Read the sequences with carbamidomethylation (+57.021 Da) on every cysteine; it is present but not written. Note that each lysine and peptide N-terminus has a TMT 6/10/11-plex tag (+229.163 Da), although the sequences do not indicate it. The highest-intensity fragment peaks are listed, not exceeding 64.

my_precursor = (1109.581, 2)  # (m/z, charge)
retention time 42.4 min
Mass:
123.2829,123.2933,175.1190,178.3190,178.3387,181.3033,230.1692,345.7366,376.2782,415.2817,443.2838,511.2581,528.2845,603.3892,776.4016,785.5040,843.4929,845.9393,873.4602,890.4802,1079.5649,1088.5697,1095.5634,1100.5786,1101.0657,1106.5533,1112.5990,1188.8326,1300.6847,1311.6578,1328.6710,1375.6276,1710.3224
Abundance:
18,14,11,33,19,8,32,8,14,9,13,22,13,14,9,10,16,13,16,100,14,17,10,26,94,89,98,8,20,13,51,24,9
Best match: VNPFRPGDSEPPPAPGAQR
Match confidence: very likely
Molecular formula: C95[13C]4H153N28[15N]O29
Calculated mass: 2217.1494 Da
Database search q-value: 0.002
From protein: Zyxin (ZYX, Q15942)
Position in protein: 36-54
Species: Homo sapiens
Ion assignments:
  175.12 y1
  230.17 cleaved tag
  415.28 a2
  443.28 b2
  511.26 y5-NH3
  528.28 y5
  776.40 y8-NH3
  843.49 b5
  845.94 b14++
  873.46 y9-NH3
  890.48 y9
  1095.56 b8-NH3
  1100.58 p-H2O++
  1101.07 p-NH3++
  1106.55 y11
  1112.60 b8
  1300.68 a10
  1311.66 b10-NH3
  1328.67 b10

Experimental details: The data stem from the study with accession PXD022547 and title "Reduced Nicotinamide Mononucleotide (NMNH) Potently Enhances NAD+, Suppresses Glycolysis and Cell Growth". The biological source of the sample is Homo sapiens. The study tests whether reduced nicotinamide mononucleotide (NMNH) raises NAD+ and NADH more strongly than NMN and how it affects glycolysis, the TCA cycle and cell growth. Proteomics of human cultured cells treated with NMNH or control used TMT sixplex labelling, so each run holds a mix of conditions, apparently split into HPLC fractions. The sample: material: cultured cells. The proteins underwent trypsin digestion. Fragmentation by HCD; spectra measured on Orbitrap Fusion Lumos.